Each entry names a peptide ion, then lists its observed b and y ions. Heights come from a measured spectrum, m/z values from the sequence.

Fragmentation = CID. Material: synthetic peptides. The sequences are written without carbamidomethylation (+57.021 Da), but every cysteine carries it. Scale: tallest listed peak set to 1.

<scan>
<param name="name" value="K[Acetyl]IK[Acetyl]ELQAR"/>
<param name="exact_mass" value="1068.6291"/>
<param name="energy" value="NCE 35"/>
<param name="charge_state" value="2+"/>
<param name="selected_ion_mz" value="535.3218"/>
<mzs>175.119 244.153 246.156 284.197 374.215 393.727 448.266 450.269 454.302 487.299 583.345 616.341 696.429 786.447 824.488 895.525 899.531</mzs>
<intensities>0.04 0.01 0.08 0.16 0.18 0.05 0.04 0.04 0.25 0.20 0.12 0.38 0.09 1.00 0.08 0.06 0.05</intensities>
<annotation>"y1" "y4²⁺" "y2" "b2" "y3" "y6²⁺" "b7²⁺" "y7²⁺" "b3" "y4" "b4" "y5" "b5" "y6" "b6" "b7" "y7"</annotation>
</scan>

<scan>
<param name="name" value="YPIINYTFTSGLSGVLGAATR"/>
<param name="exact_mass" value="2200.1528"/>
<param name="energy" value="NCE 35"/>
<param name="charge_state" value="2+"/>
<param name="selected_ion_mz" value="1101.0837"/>
<mzs>347.204 374.207 418.241 472.780 475.262 487.292 501.291 544.807 588.346 595.330 601.334 668.865 687.415 719.388 744.436 764.398 800.920 831.468 857.942 865.445 914.484 944.552 971.026 1001.574 1012.514 1019.552 1088.606 1113.562 1189.654 1200.594 1257.615 1336.722 1370.699 1437.770 1457.731 1514.753 1600.833 1613.821 1714.876 1726.905 1783.927 1827.960 1854.964 1926.001 1941.044</mzs>
<intensities>0.08 0.09 0.08 0.08 0.30 0.14 0.06 0.58 0.36 0.05 0.27 0.06 0.15 0.15 0.80 0.21 0.06 0.91 0.14 0.20 0.18 0.35 0.45 0.79 0.32 0.27 0.62 0.06 0.91 0.08 0.12 0.77 0.17 1.00 0.21 0.08 0.45 0.15 0.56 0.12 0.03 0.30 0.05 0.03 0.06</intensities>
<annotation>"y3" "b3" "y4" "y10²⁺" "y5" "b4" "y11²⁺" "y12²⁺" "y6" "y13²⁺" "b5" "y14²⁺" "y7" "y15²⁺" "y8" "b6" "y16²⁺" "y9" "y17²⁺" "b7" "y18²⁺" "y10" "y19²⁺" "y11" "b8" "y20²⁺" "y12" "b9" "y13" "b10" "b11" "y14" "b12" "y15" "b13" "b14" "y16" "b15" "y17" "b16" "b17" "y18" "b18" "b19" "y19"</annotation>
</scan>

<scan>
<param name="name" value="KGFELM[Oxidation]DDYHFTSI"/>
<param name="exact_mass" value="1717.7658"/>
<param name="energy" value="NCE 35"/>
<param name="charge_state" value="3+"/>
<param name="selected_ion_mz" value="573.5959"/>
<mzs>219.134 361.681 476.708 499.217 558.239 626.769 700.303 750.827 767.372 794.343 795.843 997.426</mzs>
<intensities>0.04 0.03 0.02 0.01 0.04 0.03 0.03 0.42 0.04 1.00 0.15 0.02</intensities>
<annotation>"y2" "b6²⁺" "b8²⁺" "y8²⁺" "b9²⁺" "b10²⁺" "b11²⁺" "b12²⁺" "y6" "b13²⁺" "y13²⁺" "y8"</annotation>
</scan>

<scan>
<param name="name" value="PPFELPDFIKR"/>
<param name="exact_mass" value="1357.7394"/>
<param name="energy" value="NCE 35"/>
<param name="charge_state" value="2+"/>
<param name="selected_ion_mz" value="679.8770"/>
<mzs>303.214 339.700 342.181 388.227 416.298 444.769 471.224 509.290 563.366 582.824 584.308 592.821 631.351 775.446 796.388 888.530 943.456 1017.573 1056.540 1164.641 1184.635 1261.694</mzs>
<intensities>0.02 0.01 0.06 0.03 0.02 0.06 0.26 0.02 0.62 0.10 0.29 0.02 0.87 1.00 0.40 0.32 0.02 0.23 0.06 0.16 0.14 0.09</intensities>
<annotation>"y2" "y5²⁺" "b3" "y6²⁺" "y3" "y7²⁺" "b4" "y8²⁺" "y4" "y9²⁺" "b5" "b10²⁺" "y10²⁺" "y6" "b7" "y7" "b8" "y8" "b9" "y9" "b10" "y10"</annotation>
</scan>

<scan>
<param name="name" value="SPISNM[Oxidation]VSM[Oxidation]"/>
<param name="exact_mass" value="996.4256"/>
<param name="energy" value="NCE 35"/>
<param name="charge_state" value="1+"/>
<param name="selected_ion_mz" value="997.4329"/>
<mzs>385.208 499.189 613.232 646.286 700.264 745.355 813.348 832.387 910.401</mzs>
<intensities>0.03 0.19 0.14 0.26 0.50 1.00 0.23 0.37 0.08</intensities>
<annotation>"b4" "y4" "y5" "b6" "y6" "b7" "y7" "b8" "y8"</annotation>
</scan>

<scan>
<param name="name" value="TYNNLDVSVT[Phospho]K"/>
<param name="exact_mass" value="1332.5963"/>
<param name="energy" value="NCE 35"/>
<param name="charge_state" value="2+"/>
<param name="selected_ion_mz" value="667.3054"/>
<mzs>265.118 328.127 379.161 427.195 478.228 493.204 514.227 535.250 606.288 613.296 616.782 721.315 728.323 820.384 841.407 907.416 955.450 1006.484 1069.493 1187.498</mzs>
<intensities>0.25 0.11 0.03 0.04 0.04 0.16 0.81 0.19 0.34 0.30 0.12 0.15 0.78 0.17 0.27 0.02 0.27 0.06 1.00 0.01</intensities>
<annotation>"b2" "y2" "b3" "y3" "y8²⁺" "b4" "y4" "y9²⁺" "b5" "y5" "y10²⁺" "b6" "y6" "b7" "y7" "b8" "y8" "b9" "y9" "b10"</annotation>
</scan>

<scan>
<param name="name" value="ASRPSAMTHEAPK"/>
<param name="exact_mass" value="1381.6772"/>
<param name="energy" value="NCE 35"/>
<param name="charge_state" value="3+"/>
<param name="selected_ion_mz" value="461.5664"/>
<mzs>147.113 244.166 285.653 291.156 315.203 341.680 351.174 401.697 407.200 442.718 444.245 470.227 499.262 534.748 570.299 581.304 612.811 618.793 656.327 682.352 701.340 802.388 813.392</mzs>
<intensities>0.03 0.07 0.04 0.14 0.12 0.12 0.07 0.10 0.05 0.02 0.14 0.08 0.04 0.41 1.00 0.18 0.02 0.30 0.06 0.17 0.12 0.08 0.03</intensities>
<annotation>"y1" "y2" "b6²⁺" "y5²⁺" "y3" "y6²⁺" "b7²⁺" "b8²⁺" "y7²⁺" "y8²⁺" "y4" "b9²⁺" "b5" "b10²⁺" "b6" "y5" "y11²⁺" "b12²⁺" "y12²⁺" "y6" "b7" "b8" "y7"</annotation>
</scan>

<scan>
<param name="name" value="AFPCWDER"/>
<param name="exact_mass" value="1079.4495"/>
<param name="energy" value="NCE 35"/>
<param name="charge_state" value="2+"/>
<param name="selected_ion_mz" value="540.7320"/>
<mzs>219.113 304.162 431.679 777.302 862.351</mzs>
<intensities>0.03 0.02 1.00 0.01 0.18</intensities>
<annotation>"b2" "y2" "y6²⁺" "b6" "y6"</annotation>
</scan>

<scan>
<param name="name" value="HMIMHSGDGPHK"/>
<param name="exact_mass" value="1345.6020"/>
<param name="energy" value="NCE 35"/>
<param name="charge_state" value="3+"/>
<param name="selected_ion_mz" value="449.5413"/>
<mzs>147.113 269.107 325.649 349.167 369.165 382.191 397.675 417.696 455.189 483.700 513.231 532.226 539.759 553.273 600.755 605.279 610.294 650.290 697.326</mzs>
<intensities>0.15 0.54 1.00 0.23 0.54 0.23 0.15 0.15 0.23 0.15 0.69 0.15 0.31 0.08 1.00 0.62 0.77 0.15 0.62</intensities>
<annotation>"y1" "b2" "b5²⁺" "y7²⁺" "b6²⁺" "b3" "b7²⁺" "y8²⁺" "b8²⁺" "b9²⁺" "b4" "b10²⁺" "y10²⁺" "y5" "b11²⁺" "y11²⁺" "y6" "b5" "y7"</annotation>
</scan>

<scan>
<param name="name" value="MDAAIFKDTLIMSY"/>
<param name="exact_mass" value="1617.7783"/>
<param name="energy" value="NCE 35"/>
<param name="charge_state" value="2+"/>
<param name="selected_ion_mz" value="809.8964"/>
<mzs>269.113 400.154 497.239 502.233 513.238 553.781 610.323 626.322 649.301 651.344 675.843 686.863 719.359 727.370 744.376 777.396 842.396 892.423 970.491 993.471 1106.555 1117.560 1219.639 1350.680 1437.712</mzs>
<intensities>0.13 0.27 0.01 0.05 0.09 0.06 0.24 0.06 0.11 0.02 0.28 0.03 0.78 0.06 0.03 0.07 0.02 0.04 0.11 0.09 0.36 0.17 1.00 0.31 0.02</intensities>
<annotation>"y2" "y3" "b9²⁺" "b5" "y4" "b10²⁺" "b11²⁺" "y5" "b6" "y11²⁺" "b12²⁺" "y12²⁺" "b13²⁺" "y6" "y13²⁺" "b7" "y7" "b8" "y8" "b9" "b10" "y9" "b11" "b12" "b13"</annotation>
</scan>

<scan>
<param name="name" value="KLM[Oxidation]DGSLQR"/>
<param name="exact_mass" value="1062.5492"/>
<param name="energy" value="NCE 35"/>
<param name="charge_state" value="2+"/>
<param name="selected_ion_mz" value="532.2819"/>
<mzs>175.119 242.186 303.178 389.222 411.692 416.262 468.234 503.294 504.249 560.315 561.270 675.342 761.386 822.377 889.445 935.461</mzs>
<intensities>0.09 0.09 0.06 0.06 0.03 0.03 0.12 0.06 0.65 1.00 0.24 0.29 0.03 0.41 0.09 0.35</intensities>
<annotation>"y1" "b2" "y2" "b3" "y7²⁺" "y3" "y8²⁺" "y4" "b4" "y5" "b5" "y6" "b7" "y7" "b8" "y8"</annotation>
</scan>

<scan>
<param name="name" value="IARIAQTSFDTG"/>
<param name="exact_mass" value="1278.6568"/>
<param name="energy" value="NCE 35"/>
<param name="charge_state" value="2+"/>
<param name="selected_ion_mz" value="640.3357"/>
<mzs>292.114 341.230 421.248 439.182 454.314 494.782 525.351 526.214 548.275 552.296 583.794 602.820 627.262 653.409 754.457 755.321 826.358 841.489 939.442 988.557 1095.543 1103.584</mzs>
<intensities>0.03 0.05 0.06 0.03 0.06 0.03 0.12 0.10 0.01 0.23 0.02 1.00 0.09 0.20 0.16 0.11 0.02 0.16 0.03 0.20 0.01 0.15</intensities>
<annotation>"y3" "b3" "b8²⁺" "y4" "b4" "b9²⁺" "b5" "y5" "y10²⁺" "b10²⁺" "y11²⁺" "b11²⁺" "y6" "b6" "b7" "y7" "y8" "b8" "y9" "b9" "y10" "b10"</annotation>
</scan>

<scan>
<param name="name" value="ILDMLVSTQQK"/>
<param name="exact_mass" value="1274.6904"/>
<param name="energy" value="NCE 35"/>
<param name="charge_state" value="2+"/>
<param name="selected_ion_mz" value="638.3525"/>
<mzs>227.175 275.171 342.202 403.230 473.243 504.278 525.268 581.810 586.327 591.310 685.395 690.378 772.427 803.462 873.475 934.503 1001.534 1049.530 1129.592 1162.614</mzs>
<intensities>0.07 0.03 0.15 0.09 0.20 0.36 0.03 0.05 0.39 1.00 0.60 0.80 0.14 0.27 0.06 0.12 0.06 0.48 0.08 0.02</intensities>
<annotation>"b2" "y2" "b3" "y3" "b4" "y4" "y9²⁺" "y10²⁺" "b5" "y5" "b6" "y6" "b7" "y7" "b8" "y8" "b9" "y9" "b10" "y10"</annotation>
</scan>

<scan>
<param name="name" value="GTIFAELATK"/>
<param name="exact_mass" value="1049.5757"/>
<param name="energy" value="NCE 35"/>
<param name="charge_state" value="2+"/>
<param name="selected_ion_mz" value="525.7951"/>
<mzs>159.076 248.160 272.160 319.198 390.219 419.229 432.282 446.761 490.266 497.284 561.324 619.309 632.361 732.393 779.430 803.430 892.514 904.477</mzs>
<intensities>0.03 0.22 0.09 0.16 0.04 0.19 0.27 0.56 0.22 0.30 0.31 0.13 0.66 0.12 1.00 0.25 0.16 0.10</intensities>
<annotation>"b2" "y2" "b3" "y3" "y7²⁺" "b4" "y4" "y8²⁺" "b5" "y9²⁺" "y5" "b6" "y6" "b7" "y7" "b8" "y8" "b9"</annotation>
</scan>